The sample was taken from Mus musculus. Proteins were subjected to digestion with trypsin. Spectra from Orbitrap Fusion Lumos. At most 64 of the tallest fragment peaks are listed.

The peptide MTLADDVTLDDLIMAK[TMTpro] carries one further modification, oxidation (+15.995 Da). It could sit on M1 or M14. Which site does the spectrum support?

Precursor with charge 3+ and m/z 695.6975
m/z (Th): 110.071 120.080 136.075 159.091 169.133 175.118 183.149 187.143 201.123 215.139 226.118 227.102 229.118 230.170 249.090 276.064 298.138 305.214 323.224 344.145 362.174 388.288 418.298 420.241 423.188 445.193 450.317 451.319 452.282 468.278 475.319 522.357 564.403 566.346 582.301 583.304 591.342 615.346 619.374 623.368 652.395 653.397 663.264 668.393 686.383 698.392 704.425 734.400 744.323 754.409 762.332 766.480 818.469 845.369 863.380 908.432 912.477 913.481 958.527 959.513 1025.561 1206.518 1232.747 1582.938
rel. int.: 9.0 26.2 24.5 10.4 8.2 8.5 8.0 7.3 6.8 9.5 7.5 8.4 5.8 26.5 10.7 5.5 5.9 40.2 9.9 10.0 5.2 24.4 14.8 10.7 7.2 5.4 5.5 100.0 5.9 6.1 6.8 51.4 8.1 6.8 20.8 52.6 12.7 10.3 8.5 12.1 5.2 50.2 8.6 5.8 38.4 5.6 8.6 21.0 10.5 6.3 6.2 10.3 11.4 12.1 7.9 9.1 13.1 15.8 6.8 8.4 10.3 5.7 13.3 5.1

Looking at b2 at 249.090, y3 at 653.397 and y4 at 766.480, the match is with M1, not with M14. The modified residue is M1: M[Oxidation]TLADDVTLDDLIMAK[TMTpro].

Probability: 99%
Assignments:
451.319 y1
522.357 y2
653.397 y3
766.480 y4
249.090 b2
362.174 b3
663.264 b6
762.332 b7
863.380 b8
1206.518 b11
744.323 b7-H2O
845.369 b8-H2O
344.145 internal LDD
445.193 internal TLDD
305.214 intact tag